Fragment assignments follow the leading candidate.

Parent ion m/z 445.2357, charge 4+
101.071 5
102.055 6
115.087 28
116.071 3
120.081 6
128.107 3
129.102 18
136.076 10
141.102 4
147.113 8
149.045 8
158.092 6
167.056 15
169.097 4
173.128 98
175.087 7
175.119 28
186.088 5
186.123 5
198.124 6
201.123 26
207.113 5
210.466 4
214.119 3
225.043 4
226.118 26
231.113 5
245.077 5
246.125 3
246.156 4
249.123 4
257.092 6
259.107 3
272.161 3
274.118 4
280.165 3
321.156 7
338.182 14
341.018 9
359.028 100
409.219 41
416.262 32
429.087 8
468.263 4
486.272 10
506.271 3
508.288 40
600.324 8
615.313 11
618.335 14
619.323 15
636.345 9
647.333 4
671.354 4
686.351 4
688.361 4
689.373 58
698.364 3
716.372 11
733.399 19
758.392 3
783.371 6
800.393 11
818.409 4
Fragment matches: y(1) 175.12 | y(2) 338.18 | y(3) 409.22 | y(4) 508.29 | y(5) 636.35 | y(6) 733.40 | b(7) 818.41 | y(1)-NH3 158.09 | y(2)-NH3 321.16 | y(5)-NH3 619.32 | y(6)-NH3 716.37 | b(2)-H2O 259.11 | b(4)-H2O 486.27 | b(5)-H2O 615.31 | b(6)-H2O 686.35 | b(7)-H2O 800.39 | a(1) 102.06 | a(2) 249.12 | int(GAP) 226.12 | immonium Q 101.07 | immonium F 120.08 | immonium Y 136.08
Proposed peptide: EFKVEANVGAPQVAYR (90%)
Modified residues: none
Molecular formula: C80H124N22O24
Bonds covered: 7 of 15
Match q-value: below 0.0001
From protein: Elongation factor G (fusA, P80868)
Species: Bacillus subtilis
Order taken from the database: E1-N7, V8-A10

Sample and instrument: Sampled organism(s): Bacillus subtilis subsp. subtilis str. 168. Recorded for this sample: strain: 168. The protease here was trypsin. Instrument | Q Exactive.